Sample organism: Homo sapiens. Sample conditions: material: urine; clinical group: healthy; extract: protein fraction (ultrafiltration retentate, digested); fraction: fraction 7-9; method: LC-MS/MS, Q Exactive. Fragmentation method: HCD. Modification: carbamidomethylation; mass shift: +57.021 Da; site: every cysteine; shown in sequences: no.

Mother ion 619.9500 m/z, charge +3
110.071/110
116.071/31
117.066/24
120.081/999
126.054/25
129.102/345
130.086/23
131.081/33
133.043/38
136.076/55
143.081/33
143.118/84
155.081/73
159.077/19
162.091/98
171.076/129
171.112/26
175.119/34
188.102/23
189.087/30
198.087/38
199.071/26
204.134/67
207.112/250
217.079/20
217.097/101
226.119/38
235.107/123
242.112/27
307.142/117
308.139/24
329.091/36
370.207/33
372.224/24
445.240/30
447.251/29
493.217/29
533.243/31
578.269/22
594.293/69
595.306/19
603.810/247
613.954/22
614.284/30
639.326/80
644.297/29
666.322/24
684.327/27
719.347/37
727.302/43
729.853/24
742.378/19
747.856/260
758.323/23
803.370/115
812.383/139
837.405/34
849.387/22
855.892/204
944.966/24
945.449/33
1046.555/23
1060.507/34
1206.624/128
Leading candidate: FSEGCAPGSKKDSSLCK (high)
Modified residues: only the fixed ones
Molecular formula: C76H124N22O28S2
Calculated mass: 1856.8397 Da
Backbone bonds with an ion: 9 of 16
From protein: Serotransferrin (TF, P02787)
Location: 499-515
Interpreted peaks:
120.08 imm. F
129.10 y1-18
130.09 y1-17
133.04 imm. C(cam)
155.08 internal-PG
207.11 a2
217.10 b2-18
226.12 internal-APG
235.11 b2
242.11 internal-PGS
307.14 y2
370.21 internal-PGSK
372.22 internal-KKD
594.29 y5
595.31 y11-17^2+
603.81 y11^2+
613.95 prec-18^3+
614.28 prec-17^3+
639.33 y12^2+
719.35 y13^2+
747.86 y14^2+
803.37 y15-18^2+
812.38 y15^2+
837.41 y7
855.89 y16^2+
1206.62 y11